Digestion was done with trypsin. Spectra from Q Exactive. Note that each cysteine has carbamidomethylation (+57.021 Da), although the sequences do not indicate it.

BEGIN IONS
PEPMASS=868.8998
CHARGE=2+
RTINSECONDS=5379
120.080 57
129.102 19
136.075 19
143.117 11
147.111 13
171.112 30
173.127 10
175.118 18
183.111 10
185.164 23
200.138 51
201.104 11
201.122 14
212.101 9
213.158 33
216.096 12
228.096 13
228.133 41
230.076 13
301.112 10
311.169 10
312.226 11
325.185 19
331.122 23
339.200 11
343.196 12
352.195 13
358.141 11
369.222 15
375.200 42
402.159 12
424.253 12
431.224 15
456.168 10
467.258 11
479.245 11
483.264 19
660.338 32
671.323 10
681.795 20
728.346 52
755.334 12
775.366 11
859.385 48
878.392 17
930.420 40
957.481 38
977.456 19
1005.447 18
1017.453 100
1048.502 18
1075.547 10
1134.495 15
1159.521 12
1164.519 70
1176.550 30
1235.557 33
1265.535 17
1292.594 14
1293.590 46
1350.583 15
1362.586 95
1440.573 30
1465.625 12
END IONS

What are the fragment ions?
imm F at 120.080, y1 at 175.118, a2 at 200.138, b2 at 228.133, int(DGG) at 230.076, int(PME) at 358.141, b3 at 375.200, y7 at 660.338, y13(2+) at 681.795, y14(2+) at 755.334, y8 at 775.366, y10 at 1005.447, y11 at 1134.495, y12 at 1265.535, y13 at 1362.586

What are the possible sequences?
1. NLFPMETEDGGGVQSR: 99%
Apparently also in the isolation window: VATNDAFSAMGGMGGPPR (2+, m/z 868.40): b2 at 171.112, y3 at 369.222, y5 at 483.264, y7 at 671.323, y8 at 728.346, y9 at 859.385, y10 at 930.420, y11 at 1017.453, y12 at 1164.519, y13 at 1235.557, y14 at 1350.583